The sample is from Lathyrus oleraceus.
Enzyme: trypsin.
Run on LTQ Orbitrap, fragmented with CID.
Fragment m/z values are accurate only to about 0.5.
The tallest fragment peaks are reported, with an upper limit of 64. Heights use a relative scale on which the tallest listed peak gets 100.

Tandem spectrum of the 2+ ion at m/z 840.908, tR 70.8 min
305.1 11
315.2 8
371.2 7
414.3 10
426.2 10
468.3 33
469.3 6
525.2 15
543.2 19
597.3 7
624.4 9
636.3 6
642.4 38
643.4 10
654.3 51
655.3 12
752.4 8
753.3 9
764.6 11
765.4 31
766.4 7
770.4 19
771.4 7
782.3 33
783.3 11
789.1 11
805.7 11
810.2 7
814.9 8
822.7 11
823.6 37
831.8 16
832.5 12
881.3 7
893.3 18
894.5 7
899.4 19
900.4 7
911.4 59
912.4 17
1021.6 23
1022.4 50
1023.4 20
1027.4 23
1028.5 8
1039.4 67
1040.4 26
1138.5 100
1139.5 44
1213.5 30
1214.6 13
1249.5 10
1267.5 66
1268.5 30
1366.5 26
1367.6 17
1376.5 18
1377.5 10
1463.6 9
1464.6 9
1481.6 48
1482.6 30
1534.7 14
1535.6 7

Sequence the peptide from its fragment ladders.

Precursor: m/z 840.908; charge: 2+; neutral mass: 1679.801 Da.

From the C-terminus, the y series, with water plus one proton (19.018) as its origin:
y ion 305.1: +286.1 = an unread stretch
y ion 468.3: +163.2 = Y
y ion 597.3: +129.0 = E
y ion 654.3: +57.0 = G
y ion 782.3: +128.0 = K/Q
y ion 911.4: +129.1 = E
y ion 1039.4: +128.0 = K/Q
y ion 1138.5: +99.1 = V
y ion 1267.5: +129.0 = E
y ion 1366.5: +99.0 = V
y ion 1481.6: +115.1 = D
Last y ion to MH+: 199.2 = possibly A + K/Q

b series, reading in from the N-terminus, initial value a proton (1.007):
b ion 315.2: +314.2 = possibly K/Q + W
b ion 414.3: +99.1 = V
b ion 543.2: +128.9 = E
b ion 642.4: +99.2 = V
b ion 770.4: +128.0 = K/Q
b ion 899.4: +129.0 = E
b ion 1027.4: +128.0 = K/Q
b ion 1213.5: +186.1 = possibly W, or A + D, or E + G, or S + V
b ion 1376.5: +163.0 = Y
b ion 1463.6: +87.1 = S
b ion 1534.7: +71.1 = A
End of the b ladder to MH+ - H2O: 128.1 = K/Q

Putting the steps together: <199.2>DVEV(K/Q)E(K/Q)GEYSA(K/Q). This is not a full sequence.

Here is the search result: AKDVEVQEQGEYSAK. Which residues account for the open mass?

199.2: AK, 199.132 by calculation
Peptide mass: 1679.800 Da (calculated).

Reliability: 99%
Matched peaks: y10 (1138.5), y9 (1039.4), y11 (1267.5), y8 (911.4), y6 (654.3), y9-NH3 (1022.4), y13 (1481.6), y10 iso1 (1139.5), b6 (642.4), y7 (782.3), y4 (468.3), y11 iso1 (1268.5), y13 iso1 (1482.6), b11 (1213.5), y12 (1366.5), y9 iso1 (1040.4), b9 (1027.4), y9-NH3 iso1 (1023.4), b7 (770.4), b8 (899.4), b5 (543.2), b12 (1376.5), y8-H2O (893.3), y12 iso1 (1367.6), y8 iso1 (912.4), precursor-H2O^2 (831.8), b5-H2O (525.2), b14 (1534.7), b11 iso1 (1214.6), y6 iso1 (655.3), y7 iso1 (783.3), y3 (305.1), y14^2 (805.7), b4 (414.3), y11-H2O (1249.5), b6 iso1 (643.4), b12 iso1 (1377.5), y13-NH3 (1464.6), b13 (1463.6), b6-H2O (624.4), b7-NH3 (753.3), b7-H2O (752.4), b3 (315.2), b9 iso1 (1028.5), y8-H2O iso1 (894.5), b7 iso1 (771.4), y5 (597.3), b14 iso1 (1535.6), b8-H2O (881.3), b8 iso1 (900.4), y6-H2O (636.3), y4 iso1 (469.3)